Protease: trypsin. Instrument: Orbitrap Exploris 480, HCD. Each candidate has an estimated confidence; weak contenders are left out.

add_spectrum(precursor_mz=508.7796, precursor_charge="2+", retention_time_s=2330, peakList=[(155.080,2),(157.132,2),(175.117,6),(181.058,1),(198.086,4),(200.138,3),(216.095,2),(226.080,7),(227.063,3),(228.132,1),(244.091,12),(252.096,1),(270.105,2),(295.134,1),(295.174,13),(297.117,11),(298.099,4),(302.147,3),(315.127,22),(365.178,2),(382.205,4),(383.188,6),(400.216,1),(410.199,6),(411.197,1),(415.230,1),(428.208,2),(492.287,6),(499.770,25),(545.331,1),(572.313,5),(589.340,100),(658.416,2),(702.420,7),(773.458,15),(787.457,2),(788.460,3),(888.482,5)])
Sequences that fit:
* QDAIPGFLR (near certain)
Modified residues: none
Error: -0.4 ppm
Intensity explained: 87%
Bonds covered: 6 of 8
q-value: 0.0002
Order not shown by the fragments: G6-L8
Peak identities: 589.340 y5+, 499.770 precursor-H2O++, 315.127 b3+, 773.458 y7+, 295.174 y5++, 244.091 b2+, 297.117 b3-H2O+, 702.420 y6+, 226.080 b2-H2O+, 410.199 b4-H2O+, 175.117 y1+, 492.287 y4+, 888.482 y8+, 572.313 y5-NH3+, 298.099 b3-NH3+, 302.147 int PGF, 227.063 b2-NH3+, 155.080 int PG, 216.095 a2+, 428.208 b4+, 415.230 int IPGF, 400.216 a4+